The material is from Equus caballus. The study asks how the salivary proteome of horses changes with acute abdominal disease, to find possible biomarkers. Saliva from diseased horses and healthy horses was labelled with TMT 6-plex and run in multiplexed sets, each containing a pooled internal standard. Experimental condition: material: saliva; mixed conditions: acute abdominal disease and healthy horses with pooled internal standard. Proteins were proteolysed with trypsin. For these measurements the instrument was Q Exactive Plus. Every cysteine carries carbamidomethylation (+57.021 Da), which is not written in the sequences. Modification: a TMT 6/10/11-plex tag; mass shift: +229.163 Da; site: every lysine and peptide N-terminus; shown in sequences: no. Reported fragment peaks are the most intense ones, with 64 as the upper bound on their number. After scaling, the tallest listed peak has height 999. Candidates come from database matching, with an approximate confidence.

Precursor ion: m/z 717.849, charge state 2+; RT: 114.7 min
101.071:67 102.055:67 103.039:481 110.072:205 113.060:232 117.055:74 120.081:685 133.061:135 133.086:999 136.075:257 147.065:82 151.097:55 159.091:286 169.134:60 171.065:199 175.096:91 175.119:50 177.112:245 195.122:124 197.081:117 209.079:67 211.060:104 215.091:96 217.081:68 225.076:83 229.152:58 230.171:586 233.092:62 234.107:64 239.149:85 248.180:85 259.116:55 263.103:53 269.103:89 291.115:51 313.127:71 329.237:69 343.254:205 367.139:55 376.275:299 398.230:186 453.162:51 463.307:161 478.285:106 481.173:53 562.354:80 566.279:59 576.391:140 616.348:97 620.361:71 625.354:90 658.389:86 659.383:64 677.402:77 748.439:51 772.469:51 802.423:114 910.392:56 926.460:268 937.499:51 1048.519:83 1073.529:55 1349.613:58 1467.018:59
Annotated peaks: [(133.061, "y1 +N"), (234.107, "y2 +T"), (478.285, "b2 +TF"), (625.354, "b3 +F"), (926.460, "b5 +WD"), (1073.529, "b6 +F"), (217.081, "y2-17"), (101.071, "immonium Q"), (120.081, "immonium F"), (159.091, "immonium W"), (230.171, "whole tag")]
Sequence: TFFWDFQTN (prob. 80%); else another sequence or form (prob. 20%)
Neutral mass: 1433.683 Da